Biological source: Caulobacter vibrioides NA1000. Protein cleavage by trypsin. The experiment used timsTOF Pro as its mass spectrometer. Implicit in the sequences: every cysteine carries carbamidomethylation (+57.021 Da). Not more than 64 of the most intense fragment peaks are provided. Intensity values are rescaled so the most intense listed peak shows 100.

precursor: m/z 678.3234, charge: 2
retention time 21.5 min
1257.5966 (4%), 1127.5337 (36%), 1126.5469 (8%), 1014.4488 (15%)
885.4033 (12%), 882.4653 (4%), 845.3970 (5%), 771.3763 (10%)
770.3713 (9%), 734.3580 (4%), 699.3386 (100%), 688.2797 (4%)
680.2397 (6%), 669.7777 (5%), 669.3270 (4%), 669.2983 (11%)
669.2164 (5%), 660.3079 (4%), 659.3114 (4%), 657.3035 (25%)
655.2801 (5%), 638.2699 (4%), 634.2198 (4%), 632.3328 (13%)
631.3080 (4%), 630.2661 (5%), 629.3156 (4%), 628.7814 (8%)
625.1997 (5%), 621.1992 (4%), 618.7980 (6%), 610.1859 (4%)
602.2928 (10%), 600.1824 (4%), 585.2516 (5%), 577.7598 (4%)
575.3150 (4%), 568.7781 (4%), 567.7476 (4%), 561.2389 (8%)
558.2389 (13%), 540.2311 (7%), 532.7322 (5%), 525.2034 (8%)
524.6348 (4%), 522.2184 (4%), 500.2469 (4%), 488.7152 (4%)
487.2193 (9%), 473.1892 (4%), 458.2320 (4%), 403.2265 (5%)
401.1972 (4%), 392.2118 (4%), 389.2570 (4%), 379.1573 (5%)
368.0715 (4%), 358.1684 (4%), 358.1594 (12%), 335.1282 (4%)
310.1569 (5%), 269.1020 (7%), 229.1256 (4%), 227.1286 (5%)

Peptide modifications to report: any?
Negative.

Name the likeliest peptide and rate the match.
VEIEDAPGSAPDR
Confidence: 0.99

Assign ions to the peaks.
y4 (458.2320), y6 (602.2928), y7 (699.3386), y8 (770.3713), y9 (885.4033), y10 (1014.4488), y11 (1127.5337), y12++ (628.7814), b6 (657.3035), y6-NH3 (585.2516), a6 (629.3156), p-H2O++ (669.3270), internal IED (358.1594)